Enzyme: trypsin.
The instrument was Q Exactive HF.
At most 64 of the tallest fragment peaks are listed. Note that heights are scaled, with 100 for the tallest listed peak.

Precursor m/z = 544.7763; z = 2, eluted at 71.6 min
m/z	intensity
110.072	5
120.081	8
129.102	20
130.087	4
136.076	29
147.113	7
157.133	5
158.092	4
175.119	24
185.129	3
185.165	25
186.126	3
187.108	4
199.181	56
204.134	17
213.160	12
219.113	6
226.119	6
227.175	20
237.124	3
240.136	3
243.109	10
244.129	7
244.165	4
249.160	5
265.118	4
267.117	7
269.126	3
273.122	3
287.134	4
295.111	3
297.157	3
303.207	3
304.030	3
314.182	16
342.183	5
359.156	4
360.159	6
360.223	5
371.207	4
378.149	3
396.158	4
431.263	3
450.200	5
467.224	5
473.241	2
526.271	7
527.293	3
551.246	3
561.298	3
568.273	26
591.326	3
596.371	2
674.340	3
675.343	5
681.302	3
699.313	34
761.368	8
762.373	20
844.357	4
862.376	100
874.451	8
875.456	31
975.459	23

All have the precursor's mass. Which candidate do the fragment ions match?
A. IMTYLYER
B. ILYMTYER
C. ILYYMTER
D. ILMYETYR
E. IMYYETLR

B; ILYMTYER. b and y ions matched to peaks: 3 for A, 7 for B, 5 for C, 5 for D and 2 for E.

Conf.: confident, 99%
Matched peaks:
175.119 y1
467.224 y3
568.273 y4
699.313 y5
862.376 y6
975.459 y7
227.175 b2
158.092 y1-NH3
287.134 y2-NH3
450.200 y3-NH3
551.246 y4-NH3
681.302 y5-H2O
199.181 a2
237.124 internal-TY-CO
265.118 internal-TY
267.117 internal-YM-CO
295.111 internal-YM
378.149 internal-YMT-H2O
396.158 internal-YMT
136.076 Imm-Y